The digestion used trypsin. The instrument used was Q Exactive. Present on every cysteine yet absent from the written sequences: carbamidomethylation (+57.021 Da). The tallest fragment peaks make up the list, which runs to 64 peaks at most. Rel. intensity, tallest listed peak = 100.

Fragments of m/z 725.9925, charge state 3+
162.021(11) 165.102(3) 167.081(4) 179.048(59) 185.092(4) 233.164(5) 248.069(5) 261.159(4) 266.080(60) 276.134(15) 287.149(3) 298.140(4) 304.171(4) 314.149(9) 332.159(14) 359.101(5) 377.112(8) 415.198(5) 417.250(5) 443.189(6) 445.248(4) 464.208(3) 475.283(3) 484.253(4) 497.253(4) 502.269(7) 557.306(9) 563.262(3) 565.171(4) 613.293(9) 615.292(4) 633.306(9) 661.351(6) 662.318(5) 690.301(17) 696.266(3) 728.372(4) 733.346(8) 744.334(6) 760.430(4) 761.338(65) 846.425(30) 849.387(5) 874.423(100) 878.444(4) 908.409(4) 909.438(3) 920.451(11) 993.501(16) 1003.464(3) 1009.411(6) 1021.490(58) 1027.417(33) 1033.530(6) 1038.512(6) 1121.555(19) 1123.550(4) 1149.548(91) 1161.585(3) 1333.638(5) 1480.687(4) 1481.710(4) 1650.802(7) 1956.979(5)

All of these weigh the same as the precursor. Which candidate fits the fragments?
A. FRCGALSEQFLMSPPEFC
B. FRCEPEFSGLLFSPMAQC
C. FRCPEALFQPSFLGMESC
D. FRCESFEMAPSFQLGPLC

C, namely FRCPEALFQPSFLGMESC.

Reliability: confident
Explained peaks:
* 167.081 = int PS-H2O
* 179.048 = y1
* 185.092 = int PS
* 233.164 = int LF-CO
* 248.069 = y2-H2O
* 261.159 = int LF
* 266.080 = y2
* 276.134 = int FQ
* 287.149 = b2-NH3
* 298.140 = int PEA
* 314.149 = int PSF-H2O
* 332.159 = int PSF
* 377.112 = y3-H2O
* 464.208 = b3
* 502.269 = int PSFLG
* 565.171 = y5-H2O
* 615.292 = b10-NH3²⁺
* 633.306 = int PSFLGM
* 690.301 = b5
* 696.266 = y6
* 733.346 = a6
* 761.338 = b6
* 846.425 = a7
* 874.423 = b7
* 993.501 = a8
* 1009.411 = y9-H2O
* 1021.490 = b8
* 1027.417 = y9
* 1121.555 = a9
* 1149.548 = b9
* 1333.638 = b11
* 1480.687 = b12
* 1650.802 = b14